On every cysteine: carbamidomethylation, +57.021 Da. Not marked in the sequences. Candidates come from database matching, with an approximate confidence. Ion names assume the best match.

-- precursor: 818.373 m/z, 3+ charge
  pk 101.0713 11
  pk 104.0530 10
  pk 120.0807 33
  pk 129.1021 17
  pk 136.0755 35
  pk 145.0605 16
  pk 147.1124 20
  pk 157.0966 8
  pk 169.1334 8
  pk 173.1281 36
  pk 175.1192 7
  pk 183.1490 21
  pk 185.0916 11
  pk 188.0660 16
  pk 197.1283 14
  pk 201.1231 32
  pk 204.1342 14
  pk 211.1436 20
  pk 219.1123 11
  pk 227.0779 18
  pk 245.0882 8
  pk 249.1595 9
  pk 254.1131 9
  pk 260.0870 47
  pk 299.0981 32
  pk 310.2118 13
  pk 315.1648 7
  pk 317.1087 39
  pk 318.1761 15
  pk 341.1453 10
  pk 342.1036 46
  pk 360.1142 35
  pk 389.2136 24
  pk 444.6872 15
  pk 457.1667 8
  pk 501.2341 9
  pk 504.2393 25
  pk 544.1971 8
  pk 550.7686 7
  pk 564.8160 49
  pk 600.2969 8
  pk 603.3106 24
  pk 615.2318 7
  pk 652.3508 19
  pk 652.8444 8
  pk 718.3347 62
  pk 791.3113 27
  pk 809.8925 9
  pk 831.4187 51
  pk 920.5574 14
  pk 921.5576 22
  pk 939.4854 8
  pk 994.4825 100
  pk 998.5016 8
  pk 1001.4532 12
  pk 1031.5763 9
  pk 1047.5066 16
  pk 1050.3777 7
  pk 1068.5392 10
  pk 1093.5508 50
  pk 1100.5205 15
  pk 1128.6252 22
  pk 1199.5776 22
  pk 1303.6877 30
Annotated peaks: y1-H2O 129.1021, Imm-Y 136.0755, internal-SG 145.0605, y1 147.1124, internal-PS-CO 157.0966, internal-PL-CO 183.1490, internal-PS 185.0916, b2 188.0660, y2 204.1342, internal-PL 211.1436, b3-H2O 227.0779, b3 245.0882, internal-SGD 260.0870, internal-PLV 310.2118, y3 318.1761, b4-H2O 342.1036, b4 360.1142, y4 389.2136, b5 457.1667, y5 504.2393, b6 544.1971, y6 603.3106, y12^2+ 652.3508, y7 718.3347, y8 831.4187, y9 994.4825, y21^2+ 1047.5066, y10 1093.5508, y12 1303.6877
Call: [+43.0058]-GSGDPSSSSSSGNPLVYLDVDANGK - confident
Modified residues: carbamylation on the N-terminus | Elemental formula: C100H157N29O43 | Calculated mass: 2452.0990 Da | Explained intensity: 58% | Measured neutral mass: 2452.097 Da | Stretches of unproven order: G1-S2, S7-N13, P14-L15

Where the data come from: Species: Homo sapiens. Proteins were proteolysed with trypsin. For these spectra the fragmentation method was HCD.